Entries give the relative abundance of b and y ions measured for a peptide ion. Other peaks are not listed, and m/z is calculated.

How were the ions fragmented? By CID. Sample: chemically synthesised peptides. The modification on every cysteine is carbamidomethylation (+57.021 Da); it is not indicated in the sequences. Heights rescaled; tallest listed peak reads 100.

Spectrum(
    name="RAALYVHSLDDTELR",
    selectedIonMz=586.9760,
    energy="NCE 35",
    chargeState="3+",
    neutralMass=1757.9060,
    data=[(175.1190, 3, "y1"), (209.1264, 1, "y3²⁺"), (228.1455, 1, "b2"), (288.1686, 45, "b5²⁺"), (288.2030, 45, "y2"), (299.1826, 1, "b3"), (317.1638, 1, "y5²⁺"), (337.7029, 1, "b6²⁺"), (406.2323, 49, "b7²⁺"), (412.2667, 4, "b4"), (417.2456, 2, "y3"), (431.2193, 1, "y7²⁺"), (449.7483, 67, "b8²⁺"), (506.2903, 8, "b9²⁺"), (518.2933, 31, "y4"), (543.2647, 47, "y9²⁺"), (563.8038, 41, "b10²⁺"), (575.3300, 37, "b5"), (592.7990, 1, "y10²⁺"), (621.3173, 43, "b11²⁺"), (633.3203, 18, "y5"), (671.8411, 4, "b12²⁺"), (674.3306, 100, "y11²⁺"), (674.3984, 100, "b6"), (736.3624, 72, "b13²⁺"), (748.3472, 42, "y6"), (792.9045, 8, "b14²⁺"), (801.9097, 6, "y14²⁺"), (811.4573, 6, "b7"), (861.4312, 39, "y7"), (948.4633, 68, "y8"), (1011.5734, 1, "b9"), (1085.5222, 7, "y9"), (1126.6003, 1, "b10"), (1184.5906, 1, "y10")]
)

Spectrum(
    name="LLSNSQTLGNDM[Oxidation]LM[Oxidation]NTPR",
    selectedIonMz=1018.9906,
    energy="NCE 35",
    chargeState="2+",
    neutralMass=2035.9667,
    data=[(314.2074, 1, "b3"), (373.2194, 5, "y3"), (428.2504, 1, "b4"), (487.2623, 8, "y4"), (515.2824, 1, "b5"), (590.7579, 1, "y10²⁺"), (634.2977, 11, "y5"), (643.3409, 7, "b6"), (647.2999, 1, "y11²⁺"), (697.8238, 1, "y12²⁺"), (744.3887, 4, "b7"), (747.3818, 10, "y6"), (761.8531, 2, "y13²⁺"), (805.3691, 5, "y14²⁺"), (857.4727, 11, "b8"), (862.3906, 7, "y15²⁺"), (894.4172, 11, "y7"), (905.9066, 29, "y16²⁺"), (914.4942, 3, "b9"), (962.4486, 7, "y17²⁺"), (1009.4442, 35, "y8"), (1028.5371, 2, "b10"), (1123.4871, 19, "y9"), (1143.5641, 7, "b11"), (1180.5085, 100, "y10"), (1290.5995, 3, "b12"), (1293.5925, 25, "y11"), (1394.6403, 24, "y12"), (1403.6835, 6, "b13"), (1522.6989, 3, "y13"), (1550.7189, 4, "b14"), (1609.7308, 4, "y14"), (1664.7618, 3, "b15"), (1765.8096, 9, "b16"), (1810.8058, 1, "y16")]
)

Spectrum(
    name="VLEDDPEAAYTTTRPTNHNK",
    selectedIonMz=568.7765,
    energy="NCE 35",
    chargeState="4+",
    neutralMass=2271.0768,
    data=[(171.4240, 1, "y4³⁺"), (213.1598, 19, "b2"), (237.4575, 1, "y6³⁺"), (256.6324, 1, "y4²⁺"), (261.1557, 1, "y2"), (289.4912, 1, "y7³⁺"), (307.1562, 1, "y5²⁺"), (323.1738, 1, "y8³⁺"), (342.2024, 7, "b3"), (355.6826, 1, "y6²⁺"), (356.8564, 1, "y9³⁺"), (390.5389, 6, "y10³⁺"), (398.2146, 2, "y3"), (433.7332, 7, "y7²⁺"), (444.8933, 26, "y11³⁺"), (457.2293, 4, "b4"), (468.5724, 10, "y12³⁺"), (484.2570, 21, "y8²⁺"), (492.2514, 23, "y13³⁺"), (512.2576, 3, "y4"), (535.2656, 50, "y14³⁺"), (572.2562, 1, "b5"), (585.3047, 95, "y10²⁺"), (605.9589, 7, "y16³⁺"), (613.3052, 1, "y5"), (666.8364, 100, "y11²⁺"), (669.3090, 9, "b6"), (671.3167, 1, "b18³⁺"), (687.3154, 98, "y18³⁺"), (702.3549, 43, "y12²⁺"), (709.3310, 2, "b19³⁺"), (710.3580, 9, "y6"), (737.8735, 42, "y13²⁺"), (781.8703, 1, "b14²⁺"), (798.3516, 26, "b7"), (802.3948, 3, "y14²⁺"), (830.3967, 1, "b15²⁺"), (866.4591, 1, "y7"), (869.3887, 23, "b8"), (908.4346, 3, "y16²⁺"), (940.4258, 29, "b9"), (965.9481, 2, "y17²⁺"), (967.5068, 1, "y8"), (1006.4714, 1, "b18²⁺"), (1103.4891, 2, "b10"), (1204.5369, 1, "b11")]
)

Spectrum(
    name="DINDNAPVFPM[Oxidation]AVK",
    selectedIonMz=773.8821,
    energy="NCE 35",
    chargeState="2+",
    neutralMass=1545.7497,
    data=[(229.1183, 1, "b2"), (246.1812, 1, "y2"), (317.2183, 1, "y3"), (343.1612, 1, "b3"), (404.2253, 1, "y7²⁺"), (452.7517, 1, "y8²⁺"), (458.1881, 3, "b4"), (464.2537, 1, "y4"), (488.2702, 1, "y9²⁺"), (545.2917, 1, "y10²⁺"), (561.3065, 43, "y5"), (572.2311, 5, "b5"), (643.2682, 48, "b6"), (659.8267, 14, "y12²⁺"), (708.3749, 26, "y6"), (716.3687, 1, "y13²⁺"), (740.3210, 1, "b7"), (807.4433, 1, "y7"), (839.3893, 10, "b8"), (904.4961, 100, "y8"), (975.5332, 12, "y9"), (986.4578, 22, "b9"), (1083.5105, 1, "b10"), (1089.5762, 7, "y10"), (1204.6030, 3, "y11"), (1230.5459, 1, "b11"), (1301.5830, 2, "b12"), (1318.6460, 1, "y12"), (1400.6515, 8, "b13")]
)

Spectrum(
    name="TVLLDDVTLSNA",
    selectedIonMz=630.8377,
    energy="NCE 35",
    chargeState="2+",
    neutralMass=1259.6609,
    data=[(201.1234, 12, "b2"), (204.0979, 9, "y2"), (291.1299, 38, "y3"), (314.2074, 18, "b3"), (404.2140, 22, "y4"), (427.2915, 19, "b4"), (505.2617, 90, "y5"), (542.3184, 57, "b5"), (604.3301, 18, "y6"), (657.3454, 14, "b6"), (719.3570, 23, "y7"), (756.4138, 100, "b7"), (834.3840, 29, "y8"), (857.4615, 39, "b8"), (947.4680, 23, "y9"), (970.5455, 68, "b9"), (1057.5775, 29, "b10"), (1060.5521, 27, "y10"), (1159.6205, 1, "y11"), (1171.6205, 2, "b11")]
)

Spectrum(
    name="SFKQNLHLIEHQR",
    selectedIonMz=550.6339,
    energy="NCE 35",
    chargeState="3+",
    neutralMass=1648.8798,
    data=[(175.1190, 6, "y1"), (182.1050, 1, "b3²⁺"), (220.6219, 2, "y3²⁺"), (235.1077, 6, "b2"), (246.1343, 1, "b4²⁺"), (285.1432, 2, "y4²⁺"), (303.1557, 8, "b5²⁺"), (303.1775, 8, "y2"), (341.6852, 3, "y5²⁺"), (363.2027, 2, "b3"), (398.2272, 10, "y6²⁺"), (428.2272, 27, "b7²⁺"), (440.2365, 20, "y3"), (466.7567, 30, "y7²⁺"), (484.7693, 31, "b8²⁺"), (491.2613, 4, "b4"), (523.2987, 29, "y8²⁺"), (541.3113, 94, "b9²⁺"), (569.2791, 33, "y4"), (580.3202, 14, "y9²⁺"), (605.3042, 6, "b5"), (605.8326, 6, "b10²⁺"), (644.3495, 37, "y10²⁺"), (674.3621, 7, "b11²⁺"), (682.3631, 55, "y5"), (708.3969, 100, "y11²⁺"), (718.3882, 8, "b6"), (738.3913, 8, "b12²⁺"), (781.9312, 1, "y12²⁺"), (795.4471, 29, "y6"), (855.4471, 7, "b7"), (932.5061, 4, "y7"), (968.5312, 1, "b8"), (1045.5901, 1, "y8"), (1081.6152, 1, "b9"), (1159.6331, 1, "y9"), (1210.6578, 1, "b10"), (1287.6917, 1, "y10")]
)

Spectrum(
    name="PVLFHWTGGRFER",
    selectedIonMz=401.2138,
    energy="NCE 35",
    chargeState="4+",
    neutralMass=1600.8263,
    data=[(175.1190, 3, "y1"), (197.1284, 7, "b2"), (203.1152, 1, "y4³⁺"), (222.1224, 1, "y5³⁺"), (226.1186, 1, "y3²⁺"), (241.1295, 1, "y6³⁺"), (297.6736, 13, "b5²⁺"), (304.1616, 1, "y2"), (304.1692, 1, "y4²⁺"), (310.2125, 4, "b3"), (336.8385, 3, "y8³⁺"), (361.1906, 10, "y6²⁺"), (382.5248, 34, "y9³⁺"), (384.5418, 2, "b10³⁺"), (390.7132, 6, "b6²⁺"), (411.7145, 29, "y7²⁺"), (431.5476, 20, "y10³⁺"), (441.2371, 1, "b7²⁺"), (451.2299, 2, "y3"), (457.2809, 6, "b4"), (469.2423, 100, "y11³⁺"), (469.7478, 100, "b8²⁺"), (476.5788, 3, "b12³⁺"), (502.2651, 49, "y12³⁺"), (504.7541, 31, "y8²⁺"), (573.2836, 17, "y9²⁺"), (576.3091, 1, "b10²⁺"), (594.3398, 6, "b5"), (607.3311, 1, "y4"), (646.8178, 12, "y10²⁺"), (703.3598, 1, "y11²⁺"), (714.3646, 1, "b12²⁺"), (721.3740, 1, "y6"), (822.4217, 1, "y7")]
)

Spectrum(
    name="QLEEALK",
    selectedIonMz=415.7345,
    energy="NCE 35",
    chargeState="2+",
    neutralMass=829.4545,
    data=[(147.1128, 52, "y1"), (242.1499, 15, "b2"), (260.1969, 63, "y2"), (295.1632, 10, "y5²⁺"), (331.2340, 100, "y3"), (351.7053, 1, "y6²⁺"), (371.1925, 1, "b3"), (460.2766, 90, "y4"), (500.2351, 1, "b4"), (571.2722, 13, "b5"), (589.3192, 71, "y5"), (684.3563, 5, "b6"), (702.4033, 4, "y6")]
)